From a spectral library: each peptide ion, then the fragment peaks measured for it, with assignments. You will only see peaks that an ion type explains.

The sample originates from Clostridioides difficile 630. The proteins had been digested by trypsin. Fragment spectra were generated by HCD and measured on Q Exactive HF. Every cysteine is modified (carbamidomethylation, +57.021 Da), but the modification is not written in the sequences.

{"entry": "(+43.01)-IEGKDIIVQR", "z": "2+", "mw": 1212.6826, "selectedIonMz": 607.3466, "masses": [102.056,129.103,157.097,158.092,175.119,186.124,187.072,301.152,303.178,315.167,343.161,402.246,430.193,436.270,464.783,515.331,520.298,529.305,569.252,598.839,628.415,743.442,871.539,928.559,1039.583,1057.602], "heights": [5,100,19,3,22,33,4,5,11,5,4,23,3,5,22,37,22,17,6,9,41,86,11,50,5,24], "annotation": ["imm(E)","a1+","b1+","y1-NH3+","y1+","int(GK)","int(EG)","int(GKD)","y2+","a3+","b3+","y3+","int(EGKD)","y7++","y8++","y4+","b9++","y9++","b5-NH3+","precursor-NH3++","y5+","y6+","y7+","y8+","b9+","y9+"]}
Confidence: fairly confident, 90%

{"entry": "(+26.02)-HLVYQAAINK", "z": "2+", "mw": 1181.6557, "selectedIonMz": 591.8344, "masses": [110.072,129.103,130.086,136.076,136.087,147.113,164.082,243.146,244.129,249.171,261.155,277.166,292.130,334.183,348.241,363.170,369.704,374.239,376.236,391.198,405.223,434.204,445.278,511.303,516.317,539.296,667.358,738.396,781.439,807.434,809.431,906.508,922.516,1019.594], "heights": [23,93,31,17,74,52,90,5,28,36,67,99,7,16,17,6,14,14,57,5,4,7,14,5,8,25,42,69,6,23,100,46,18,7], "annotation": ["imm(H)","y1-H2O+","y1-NH3+","imm(Y)","a1+","y1+","b1+","y2-H2O+","y2-NH3+","a2+","y2+","b2+","int(YQ)","b5++","a3+","int(YQA)","b6++","y3+","b3+","int(VYQ)","b7++","int(YQAA)","y4+","a4+","y5+","b4+","b5+","b6+","a7+","y7+","b7+","y8+","b8+","y9+"]}
Confidence: fairly confident, 85%